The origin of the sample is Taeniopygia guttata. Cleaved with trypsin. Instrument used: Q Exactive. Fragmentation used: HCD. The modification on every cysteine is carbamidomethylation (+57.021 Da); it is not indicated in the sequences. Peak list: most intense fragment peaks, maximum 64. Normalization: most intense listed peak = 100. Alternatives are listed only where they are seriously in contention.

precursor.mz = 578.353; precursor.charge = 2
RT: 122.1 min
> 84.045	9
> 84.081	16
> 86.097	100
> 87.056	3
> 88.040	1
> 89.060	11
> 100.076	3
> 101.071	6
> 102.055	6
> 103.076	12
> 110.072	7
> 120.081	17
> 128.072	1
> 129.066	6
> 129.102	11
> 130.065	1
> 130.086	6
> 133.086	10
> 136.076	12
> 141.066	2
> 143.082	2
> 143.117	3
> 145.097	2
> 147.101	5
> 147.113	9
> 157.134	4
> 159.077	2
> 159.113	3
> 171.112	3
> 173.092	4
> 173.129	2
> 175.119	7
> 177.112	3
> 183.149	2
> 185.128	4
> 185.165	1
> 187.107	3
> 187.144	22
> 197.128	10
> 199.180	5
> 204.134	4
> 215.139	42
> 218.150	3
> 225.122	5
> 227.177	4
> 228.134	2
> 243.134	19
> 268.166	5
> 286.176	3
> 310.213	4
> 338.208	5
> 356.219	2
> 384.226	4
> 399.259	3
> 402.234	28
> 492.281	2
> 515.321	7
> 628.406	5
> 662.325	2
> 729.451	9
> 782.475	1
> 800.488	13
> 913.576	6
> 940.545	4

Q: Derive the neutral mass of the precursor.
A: Using (m/z − 1.00728) × 2, the mass is 1154.691 Da.

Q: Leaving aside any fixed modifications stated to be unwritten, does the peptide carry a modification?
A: Negative.

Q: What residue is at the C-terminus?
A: Lysine, written K.

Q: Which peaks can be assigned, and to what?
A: 147.11 y1, 218.15 y2, 402.23 y4, 515.32 y5, 628.41 y6, 729.45 y7, 800.49 y8, 913.58 y9, 243.13 b2, 356.22 b3, 129.10 y1-H2O, 130.09 y1-NH3, 384.23 y4-H2O, 782.48 y8-H2O, 225.12 b2-H2O, 338.21 b3-H2O, 102.06 a1, 215.14 a2, 141.07 internal-SA-H2O, 145.10 internal-AT-CO, 157.13 internal-IA-CO, 159.08 internal-SA, 173.09 internal-AT, 185.13 internal-IA, 199.18 internal-II-CO, 227.18 internal-II, 268.17 internal-IAT-H2O, 286.18 internal-IAT, 399.26 internal-IIAT, 84.05 Imm-E-H2O, 84.08 Imm-K-NH3, 86.10 Imm-L/I

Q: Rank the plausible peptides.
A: EIIATLLPSAK
Reliability: 99%

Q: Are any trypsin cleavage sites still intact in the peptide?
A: Zero.

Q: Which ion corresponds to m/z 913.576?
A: The peak at m/z 913.576 comes from y9, that is, the last 9 residues (IATLLPSAK), charge 1+.

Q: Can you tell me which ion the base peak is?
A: m/z 86.097 represents Imm-L/I, namely the immonium ion of leucine or isoleucine.

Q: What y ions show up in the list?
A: y1, y2, y4, y5, y6, y7, y8 and y9.